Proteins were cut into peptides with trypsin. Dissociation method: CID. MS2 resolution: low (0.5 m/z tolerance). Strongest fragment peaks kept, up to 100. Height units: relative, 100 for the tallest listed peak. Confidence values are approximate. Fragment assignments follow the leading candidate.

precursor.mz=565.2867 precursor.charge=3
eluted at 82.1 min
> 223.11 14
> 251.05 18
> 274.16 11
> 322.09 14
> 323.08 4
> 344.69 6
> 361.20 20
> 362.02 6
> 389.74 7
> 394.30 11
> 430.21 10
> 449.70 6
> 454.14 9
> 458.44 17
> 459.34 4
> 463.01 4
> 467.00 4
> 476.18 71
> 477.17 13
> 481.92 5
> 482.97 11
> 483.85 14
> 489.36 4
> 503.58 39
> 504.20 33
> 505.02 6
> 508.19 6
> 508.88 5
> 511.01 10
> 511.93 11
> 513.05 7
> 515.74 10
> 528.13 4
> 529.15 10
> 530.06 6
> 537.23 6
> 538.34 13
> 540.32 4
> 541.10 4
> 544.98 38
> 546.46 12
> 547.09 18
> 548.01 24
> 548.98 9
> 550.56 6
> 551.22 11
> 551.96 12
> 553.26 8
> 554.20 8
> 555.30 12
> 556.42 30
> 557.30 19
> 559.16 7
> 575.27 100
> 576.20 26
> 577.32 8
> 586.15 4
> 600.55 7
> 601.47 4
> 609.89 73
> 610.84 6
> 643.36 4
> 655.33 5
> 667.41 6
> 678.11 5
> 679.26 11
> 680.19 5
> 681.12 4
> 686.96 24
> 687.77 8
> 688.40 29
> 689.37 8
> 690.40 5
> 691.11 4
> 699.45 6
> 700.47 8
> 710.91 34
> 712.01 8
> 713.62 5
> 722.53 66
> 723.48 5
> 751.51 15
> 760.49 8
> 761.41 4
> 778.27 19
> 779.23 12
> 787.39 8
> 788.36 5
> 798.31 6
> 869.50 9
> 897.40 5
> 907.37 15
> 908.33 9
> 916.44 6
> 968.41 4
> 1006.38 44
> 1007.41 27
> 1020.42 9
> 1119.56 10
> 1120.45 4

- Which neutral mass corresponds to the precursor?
  Multiplying (m/z − 1.00728) by 3 gives a neutral mass of 1692.838 Da.

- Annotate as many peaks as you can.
  274.16 y2 +VR, 361.20 y3 +S, 476.18 y4 +D, 575.27 y5 +V, 688.40 y6 +L, 344.69 y6^2+, 787.39 y7 +V, 394.30 y7^2+, 916.44 y8 +E, 508.19 y9^2+ +V, 686.96 y12^2+ +PEM, 722.53 y13^2+ +A, 251.05 b2 +SY, 322.09 b3 +A, 679.26 b6 +PEM, 778.27 b7 +V, 389.74 b7^2+, 907.37 b8 +E, 454.14 b8^2+, 1006.38 b9 +V, 503.58 b9^2+, 1119.56 b10 +L, 609.89 b11^2+ +V, 667.41 b12^2+ +D, 710.91 b13^2+ +S, 551.22 b10-H2O^2+, 751.51 b14-H2O^2+, 223.11 a2, 362.02 y3 13C, 477.17 y4 13C, 576.20 y5 13C, 680.19 b6 13C, 689.37 y6 13C, 779.23 b7 13C, 788.36 y7 13C, 908.33 b8 13C, 1007.41 b9 13C, 1120.45 b10 13C

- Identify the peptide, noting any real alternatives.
  SYAPEMVEVLVDSVR 0.99